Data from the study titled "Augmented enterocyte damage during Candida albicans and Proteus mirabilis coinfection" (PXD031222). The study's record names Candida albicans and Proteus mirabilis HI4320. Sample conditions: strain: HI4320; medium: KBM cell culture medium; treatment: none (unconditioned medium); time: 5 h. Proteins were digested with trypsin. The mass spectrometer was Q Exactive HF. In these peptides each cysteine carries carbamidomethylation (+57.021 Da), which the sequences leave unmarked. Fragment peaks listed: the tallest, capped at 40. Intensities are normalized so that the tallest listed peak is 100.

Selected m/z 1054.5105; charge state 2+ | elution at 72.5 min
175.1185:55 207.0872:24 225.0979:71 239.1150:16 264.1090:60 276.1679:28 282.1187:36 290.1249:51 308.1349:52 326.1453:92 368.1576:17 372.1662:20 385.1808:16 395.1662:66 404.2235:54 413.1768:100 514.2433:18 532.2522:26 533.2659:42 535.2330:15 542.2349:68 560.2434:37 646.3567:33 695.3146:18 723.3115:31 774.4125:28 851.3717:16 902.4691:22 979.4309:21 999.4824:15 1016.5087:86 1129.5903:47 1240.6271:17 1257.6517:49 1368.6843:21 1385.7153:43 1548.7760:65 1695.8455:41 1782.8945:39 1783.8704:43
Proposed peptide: STHSFYQQINQQLEQTR
Conf.: 0.99
Monoisotopic mass: 2107.0083 Da | Precursor mass error: -0.9 ppm | Matched intensity: 86% | Bonds covered: 14 of 16 | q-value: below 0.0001 | Species: Proteus mirabilis | Order not fixed by the main ion series: S1-H3
Peak identities:
175.1185: y1 +R
276.1679: y2 +T
404.2235: y3 +Q
533.2659: y4 +E
646.3567: y5 +L
774.4125: y6 +Q
902.4691: y7 +Q
1016.5087: y8 +N
1129.5903: y9 +I
1257.6517: y10 +Q
1385.7153: y11 +Q
1548.7760: y12 +Y
1695.8455: y13 +F
1782.8945: y14 +S
326.1453: b3 +STH
413.1768: b4 +S
560.2434: b5 +F
723.3115: b6 +Y
851.3717: b7 +Q
979.4309: b8 +Q
999.4824: y8-NH3
1240.6271: y10-NH3
1368.6843: y11-NH3
308.1349: b3-H2O
395.1662: b4-H2O
542.2349: b5-H2O
385.1808: a4
532.2522: a5
695.3146: a6
207.0872: internal HS-H2O
225.0979: internal HS
239.1150: internal TH
372.1662: internal HSF
535.2330: internal HSFY